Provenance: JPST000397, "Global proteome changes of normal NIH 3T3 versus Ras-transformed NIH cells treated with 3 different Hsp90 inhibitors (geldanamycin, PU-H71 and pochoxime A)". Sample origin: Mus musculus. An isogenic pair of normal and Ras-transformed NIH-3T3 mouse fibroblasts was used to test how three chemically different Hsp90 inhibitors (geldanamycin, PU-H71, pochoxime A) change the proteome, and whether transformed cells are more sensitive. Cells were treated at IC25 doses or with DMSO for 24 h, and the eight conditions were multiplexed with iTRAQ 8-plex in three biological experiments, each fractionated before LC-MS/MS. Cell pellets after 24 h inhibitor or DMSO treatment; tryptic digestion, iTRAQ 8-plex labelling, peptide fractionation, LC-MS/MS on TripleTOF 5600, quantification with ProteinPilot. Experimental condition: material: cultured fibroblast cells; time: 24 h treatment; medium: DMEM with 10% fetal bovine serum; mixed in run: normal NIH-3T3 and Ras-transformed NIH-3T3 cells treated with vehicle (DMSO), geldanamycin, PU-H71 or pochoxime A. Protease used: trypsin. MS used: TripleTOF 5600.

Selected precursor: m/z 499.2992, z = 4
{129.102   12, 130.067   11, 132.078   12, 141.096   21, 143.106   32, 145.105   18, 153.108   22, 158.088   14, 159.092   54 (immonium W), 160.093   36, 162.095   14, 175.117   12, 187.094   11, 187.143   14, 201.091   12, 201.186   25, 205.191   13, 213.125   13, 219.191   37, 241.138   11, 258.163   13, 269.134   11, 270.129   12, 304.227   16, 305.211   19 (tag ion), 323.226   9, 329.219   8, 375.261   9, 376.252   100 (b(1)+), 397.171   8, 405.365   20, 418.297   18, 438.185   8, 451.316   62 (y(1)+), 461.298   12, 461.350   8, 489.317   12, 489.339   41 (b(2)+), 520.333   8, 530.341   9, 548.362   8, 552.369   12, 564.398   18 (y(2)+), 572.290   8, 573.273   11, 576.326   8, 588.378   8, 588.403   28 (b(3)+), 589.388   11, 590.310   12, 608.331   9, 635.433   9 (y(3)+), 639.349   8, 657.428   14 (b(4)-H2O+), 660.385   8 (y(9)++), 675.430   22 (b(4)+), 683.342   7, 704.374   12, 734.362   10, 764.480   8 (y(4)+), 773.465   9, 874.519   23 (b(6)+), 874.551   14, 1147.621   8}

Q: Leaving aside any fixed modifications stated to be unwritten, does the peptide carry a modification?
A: Yes. Modification(s): an iTRAQ 8-plex tag on the N-terminus and an iTRAQ 8-plex tag on K13.

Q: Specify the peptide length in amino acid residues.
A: A total of 13 residues.

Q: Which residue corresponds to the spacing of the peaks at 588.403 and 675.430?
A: The distance between the peaks is 87.027, which fits the residue mass of serine (S), 87.032.

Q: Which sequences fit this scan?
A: [iTRAQ8plex]-ALVSAQWVAEALK[iTRAQ8plex]
Probability correct: 0.99

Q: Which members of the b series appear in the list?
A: b1, b2, b3, b4 and b6.